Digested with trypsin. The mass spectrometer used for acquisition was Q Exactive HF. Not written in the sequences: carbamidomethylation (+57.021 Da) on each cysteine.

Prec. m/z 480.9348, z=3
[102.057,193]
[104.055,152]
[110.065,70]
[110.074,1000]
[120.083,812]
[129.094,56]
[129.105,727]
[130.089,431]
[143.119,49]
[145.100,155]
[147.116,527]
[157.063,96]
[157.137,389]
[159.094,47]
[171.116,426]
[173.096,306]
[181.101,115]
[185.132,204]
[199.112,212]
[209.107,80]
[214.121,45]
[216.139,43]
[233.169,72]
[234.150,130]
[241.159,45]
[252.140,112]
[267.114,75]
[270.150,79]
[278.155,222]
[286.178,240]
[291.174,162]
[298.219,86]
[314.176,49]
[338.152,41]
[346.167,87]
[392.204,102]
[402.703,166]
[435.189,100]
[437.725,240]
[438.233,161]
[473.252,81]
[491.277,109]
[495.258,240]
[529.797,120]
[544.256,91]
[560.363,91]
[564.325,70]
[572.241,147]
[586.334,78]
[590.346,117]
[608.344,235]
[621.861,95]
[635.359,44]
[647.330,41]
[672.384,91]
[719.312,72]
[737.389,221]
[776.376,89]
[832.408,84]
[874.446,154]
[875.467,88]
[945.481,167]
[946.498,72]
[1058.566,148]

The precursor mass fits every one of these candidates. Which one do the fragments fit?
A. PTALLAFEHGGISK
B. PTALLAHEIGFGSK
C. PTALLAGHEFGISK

PTALLAHEIGFGSK, listed as B.

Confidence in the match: firm
Interpreted peaks: 110.074 H immonium | 120.083 F immonium | 129.105 y1-H2O | 130.089 y1-NH3 | 147.116 y1 | 171.116 a2 | 181.101 b2-H2O | 199.112 b2 | 216.139 y2-H2O | 234.150 y2 | 252.140 b3-H2O | 270.150 b3 | 286.178 internal TAL | 437.725 y8^2+ | 438.233 y4 | 473.252 y9^2+ | 495.258 y5 | 529.797 y10^2+ | 586.334 y11^2+ | 608.344 y6 | 672.384 y13^2+ | 737.389 y7 | 874.446 y8 | 945.481 y9 | 1058.566 y10